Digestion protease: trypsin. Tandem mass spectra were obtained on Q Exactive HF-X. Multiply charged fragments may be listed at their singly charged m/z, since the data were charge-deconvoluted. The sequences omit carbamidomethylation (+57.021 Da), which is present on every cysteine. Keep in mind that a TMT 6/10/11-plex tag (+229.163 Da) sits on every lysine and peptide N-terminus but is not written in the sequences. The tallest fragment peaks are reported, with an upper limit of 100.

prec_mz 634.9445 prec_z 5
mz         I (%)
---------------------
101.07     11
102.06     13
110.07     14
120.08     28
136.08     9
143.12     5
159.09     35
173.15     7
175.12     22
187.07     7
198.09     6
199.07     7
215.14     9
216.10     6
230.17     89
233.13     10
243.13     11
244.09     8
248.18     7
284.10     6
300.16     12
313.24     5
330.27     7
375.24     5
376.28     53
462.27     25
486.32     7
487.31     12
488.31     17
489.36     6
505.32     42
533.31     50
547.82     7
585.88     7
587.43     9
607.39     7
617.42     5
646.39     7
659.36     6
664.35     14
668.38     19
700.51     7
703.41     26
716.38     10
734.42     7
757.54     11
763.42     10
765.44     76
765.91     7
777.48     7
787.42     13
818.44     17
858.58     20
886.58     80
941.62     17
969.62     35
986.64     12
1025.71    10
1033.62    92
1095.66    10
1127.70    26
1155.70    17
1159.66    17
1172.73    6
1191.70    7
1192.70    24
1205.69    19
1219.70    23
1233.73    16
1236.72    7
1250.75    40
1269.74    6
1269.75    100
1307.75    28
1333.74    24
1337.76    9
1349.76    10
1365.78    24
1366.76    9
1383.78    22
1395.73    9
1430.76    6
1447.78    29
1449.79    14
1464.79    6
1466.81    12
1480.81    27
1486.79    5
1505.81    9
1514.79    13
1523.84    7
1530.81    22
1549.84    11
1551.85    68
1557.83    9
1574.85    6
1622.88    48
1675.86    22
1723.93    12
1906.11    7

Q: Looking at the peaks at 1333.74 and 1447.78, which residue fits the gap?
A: Difference 114.04, in line with asparagine (N) (residue mass 114.04).

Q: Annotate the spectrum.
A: y1 +K at 376.28, y2 +E at 505.32, y3 +Y at 668.38, y4 +P at 765.44, y6 +KQ at 1250.75, y7 +D at 1365.78, y8 +D at 1480.81, y9 +A at 1551.85, y10 +A at 1622.88, y11 +T at 1723.93, b1 +K at 587.43, b2 +L at 700.51, b3 +G at 757.54, b4 +E at 886.58, b5 +M(+15.99) at 1033.62, b6 +W at 1219.70, b7 +N at 1333.74, b8 +N at 1447.78, y2-H2O at 487.31, y6-NH3 at 1233.73, b5-CH4SO at 969.62, b6-CH4SO at 1155.70, b7-CH4SO at 1269.74, b8-CH4SO at 1383.78, b8-NH3 at 1430.76, b9-H2O at 1530.81, b9-H2O^2 at 765.91, a4 at 858.58, a6 at 1191.70, internal GE at 187.07, internal NT-H2O at 198.09, internal NT at 216.10, internal LGE at 300.16, internal KQ at 486.32, internal ADDK at 659.36, internal DDKQ at 716.38, immonium Q at 101.07, immonium E at 102.06, immonium Y at 136.08, immonium W at 159.09, whole tag at 230.17

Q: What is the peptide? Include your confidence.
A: KLGEM(+15.99)WNNTAADDKQPYEK - confident, 99%

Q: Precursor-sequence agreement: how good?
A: We calculate m/z 634.9451, so the error is -0.9 ppm.

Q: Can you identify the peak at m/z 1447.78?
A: The ion observed at m/z 1447.78 is b8. It represents the first 8 residues (KLGEMWNN), charge 1+.

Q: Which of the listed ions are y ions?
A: y1, y2, y3, y4, y6, y7, y8, y9, y10 and y11.